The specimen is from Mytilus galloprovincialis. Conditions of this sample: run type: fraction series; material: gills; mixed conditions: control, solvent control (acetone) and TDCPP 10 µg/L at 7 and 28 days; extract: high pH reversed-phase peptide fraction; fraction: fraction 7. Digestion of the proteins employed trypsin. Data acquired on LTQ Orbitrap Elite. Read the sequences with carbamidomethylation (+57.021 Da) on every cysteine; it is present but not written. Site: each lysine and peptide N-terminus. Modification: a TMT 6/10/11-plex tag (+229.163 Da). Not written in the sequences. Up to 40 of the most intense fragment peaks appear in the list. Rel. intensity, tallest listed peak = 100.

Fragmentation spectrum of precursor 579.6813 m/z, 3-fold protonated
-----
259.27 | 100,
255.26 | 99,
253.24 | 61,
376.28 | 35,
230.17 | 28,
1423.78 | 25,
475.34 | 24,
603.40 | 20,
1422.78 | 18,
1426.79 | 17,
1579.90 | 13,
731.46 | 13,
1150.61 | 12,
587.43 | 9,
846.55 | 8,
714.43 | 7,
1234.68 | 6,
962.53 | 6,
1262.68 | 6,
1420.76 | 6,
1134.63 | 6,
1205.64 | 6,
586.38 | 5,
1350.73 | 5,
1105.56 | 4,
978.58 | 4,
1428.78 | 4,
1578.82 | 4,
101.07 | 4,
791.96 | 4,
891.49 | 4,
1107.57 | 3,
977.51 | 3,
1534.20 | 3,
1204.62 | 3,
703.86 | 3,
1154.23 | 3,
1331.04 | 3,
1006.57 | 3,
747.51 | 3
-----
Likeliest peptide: KSTACQQVK, probability 0.99
Mods: only the fixed ones
Molecular formula: C66[13C]12H136N17[15N]3O21S
Error: -0.1 ppm
Share of listed intensity explained: 33%
Bonds covered: 7 of 8
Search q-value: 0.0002
Protein match: Apextrin C-terminal domain-containing protein (MGAL_10B090758, A0A8B6ER85)
Observed mass: 1736.022 Da
Peaks accounted for:
-----
259.27 | 100 = unassigned,
255.26 | 99 = unassigned,
253.24 | 61 = unassigned,
376.28 | 35 = y(1),
230.17 | 28 = cleaved tag,
1423.78 | 25 = unassigned,
475.34 | 24 = y(2),
603.40 | 20 = y(3),
1422.78 | 18 = unassigned,
1426.79 | 17 = unassigned,
1579.90 | 13 = unassigned,
731.46 | 13 = y(4),
1150.61 | 12 = y(8),
587.43 | 9 = b(1),
846.55 | 8 = b(4),
714.43 | 7 = y(4)-NH3,
1234.68 | 6 = unassigned,
962.53 | 6 = y(6),
1262.68 | 6 = b(7),
1420.76 | 6 = unassigned,
1134.63 | 6 = b(6),
1205.64 | 6 = unassigned,
586.38 | 5 = y(3)-NH3,
1350.73 | 5 = unassigned,
1105.56 | 4 = unassigned,
978.58 | 4 = a(5),
1428.78 | 4 = unassigned,
1578.82 | 4 = unassigned,
101.07 | 4 = imm(Q),
791.96 | 4 = unassigned,
891.49 | 4 = y(5),
1107.57 | 3 = unassigned,
977.51 | 3 = unassigned,
1534.20 | 3 = unassigned,
1204.62 | 3 = unassigned,
703.86 | 3 = unassigned,
1154.23 | 3 = unassigned,
1331.04 | 3 = unassigned,
1006.57 | 3 = b(5),
747.51 | 3 = a(3)
-----